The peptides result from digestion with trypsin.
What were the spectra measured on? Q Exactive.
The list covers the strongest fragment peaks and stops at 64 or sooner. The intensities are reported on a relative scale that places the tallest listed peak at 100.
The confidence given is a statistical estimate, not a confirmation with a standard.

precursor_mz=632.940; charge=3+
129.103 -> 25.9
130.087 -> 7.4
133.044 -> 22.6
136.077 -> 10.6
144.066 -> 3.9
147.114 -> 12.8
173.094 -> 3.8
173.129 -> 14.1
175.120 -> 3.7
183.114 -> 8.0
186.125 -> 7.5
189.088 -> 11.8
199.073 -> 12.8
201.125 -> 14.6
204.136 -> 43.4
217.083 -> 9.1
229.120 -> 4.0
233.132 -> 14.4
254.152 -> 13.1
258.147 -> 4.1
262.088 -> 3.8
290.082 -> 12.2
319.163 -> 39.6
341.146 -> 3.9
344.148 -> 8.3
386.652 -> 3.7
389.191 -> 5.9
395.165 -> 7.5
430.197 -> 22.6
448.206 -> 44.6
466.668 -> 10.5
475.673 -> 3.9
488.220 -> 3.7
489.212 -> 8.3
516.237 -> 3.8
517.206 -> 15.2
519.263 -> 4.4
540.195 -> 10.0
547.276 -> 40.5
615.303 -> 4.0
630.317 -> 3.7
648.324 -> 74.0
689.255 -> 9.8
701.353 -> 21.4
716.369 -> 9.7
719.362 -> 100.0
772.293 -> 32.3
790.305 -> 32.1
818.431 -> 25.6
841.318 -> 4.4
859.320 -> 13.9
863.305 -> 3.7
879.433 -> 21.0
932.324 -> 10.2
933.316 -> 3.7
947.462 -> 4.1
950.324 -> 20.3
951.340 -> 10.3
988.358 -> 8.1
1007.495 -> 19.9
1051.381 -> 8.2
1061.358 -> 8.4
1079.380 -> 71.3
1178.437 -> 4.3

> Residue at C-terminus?
That is lysine (K).

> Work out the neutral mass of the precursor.
Neutral mass = 3 × (m/z − 1.00728) = 1895.798 Da.

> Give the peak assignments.
mz,ion
129.103,y1-H2O
130.087,y1-NH3
133.044,immonium C(cam)
136.077,immonium Y
147.114,y1
173.094,int(AT)
173.129,int(TV-CO)
183.114,int(TV-H2O)
186.125,y2-H2O
189.088,a2
199.073,b2-H2O
201.125,int(TV)
204.136,y2
217.083,b2
229.120,int(EV)
262.088,int(TC(cam))
290.082,int(C(cam)E)
319.163,y3
344.148,int(VED)
386.652,b7-H2O++
430.197,y4-H2O
448.206,y4
466.668,b8-H2O++
475.673,b8++
489.212,a4
517.206,b4
540.195,b9++
547.276,y5
630.317,y6-H2O
648.324,y6
689.255,b6
701.353,y7-H2O
719.362,y7
772.293,b7-H2O
790.305,b7
818.431,y8
932.324,b8-H2O
1051.381,a9
1061.358,b9-H2O
1079.380,b9
1178.437,b10

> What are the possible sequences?
DTYHDGTC(cam)EVATVEDGK [0.99]